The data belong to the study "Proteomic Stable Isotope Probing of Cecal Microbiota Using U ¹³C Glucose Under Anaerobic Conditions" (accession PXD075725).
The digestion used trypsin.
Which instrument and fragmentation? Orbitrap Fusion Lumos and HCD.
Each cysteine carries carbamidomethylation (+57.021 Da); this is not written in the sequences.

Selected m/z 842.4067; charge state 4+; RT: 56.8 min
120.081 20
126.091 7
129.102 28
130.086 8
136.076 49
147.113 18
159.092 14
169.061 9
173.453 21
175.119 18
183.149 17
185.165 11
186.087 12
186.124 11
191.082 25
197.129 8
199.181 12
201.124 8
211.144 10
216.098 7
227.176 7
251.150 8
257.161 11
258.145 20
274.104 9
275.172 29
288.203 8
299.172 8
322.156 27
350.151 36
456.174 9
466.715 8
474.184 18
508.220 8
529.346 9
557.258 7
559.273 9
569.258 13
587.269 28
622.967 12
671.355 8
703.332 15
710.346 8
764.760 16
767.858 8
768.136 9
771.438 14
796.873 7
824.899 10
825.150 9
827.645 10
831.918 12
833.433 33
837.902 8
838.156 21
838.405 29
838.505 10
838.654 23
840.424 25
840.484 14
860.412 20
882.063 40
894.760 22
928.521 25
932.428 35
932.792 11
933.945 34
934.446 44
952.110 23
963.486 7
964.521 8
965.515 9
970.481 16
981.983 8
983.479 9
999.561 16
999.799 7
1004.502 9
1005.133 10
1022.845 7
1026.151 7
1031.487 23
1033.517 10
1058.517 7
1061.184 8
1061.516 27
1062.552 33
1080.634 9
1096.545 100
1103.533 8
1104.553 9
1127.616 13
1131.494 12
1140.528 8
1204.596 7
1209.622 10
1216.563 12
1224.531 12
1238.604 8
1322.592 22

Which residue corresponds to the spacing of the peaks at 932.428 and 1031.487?
The residue mass of valine (V) is 99.068, which matches the gap of 99.059.

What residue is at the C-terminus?
K = lysine.

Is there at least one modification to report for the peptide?
No modification to report.

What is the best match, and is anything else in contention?
ANDGTLIHISTDYVFGKEPYNVPCREDQK
How sure: 99%

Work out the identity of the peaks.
{"y1": 147.113, "y2": 275.172, "y7": 932.428, "y7^2": 466.715, "y8": 1031.487, "y11^2": 703.332, "y12^2": 767.858, "y14^2": 860.412, "y15^2": 933.945, "y15^3": 622.967, "y16^2": 983.479, "y17^3": 710.346, "y20^2": 1216.563, "y22^3": 894.760, "y26^3": 1022.845, "y27^3": 1061.184, "b2": 186.087, "b12": 1238.604, "y1-18": 129.102, "y1-17": 130.086, "y2-18": 257.161, "y2-17": 258.145, "b2-17": 169.061, "prec-18^4": 837.902, "prec-17^4": 838.156, "internal DGT": 274.104, "F immonium": 120.081, "Y immonium": 136.076, "prec-17^4 isotope": 838.405, "prec-17^4 2nd isotope": 838.654, "y15^2 isotope": 934.446, "y27^3 isotope": 1061.516}
Probably co-isolated: QLDEAQAGDNIGALLR [z=2] - y1 175.119, y2 288.203, y5 529.346, b5 557.258, y9 928.521, y10 999.561, y11 1127.616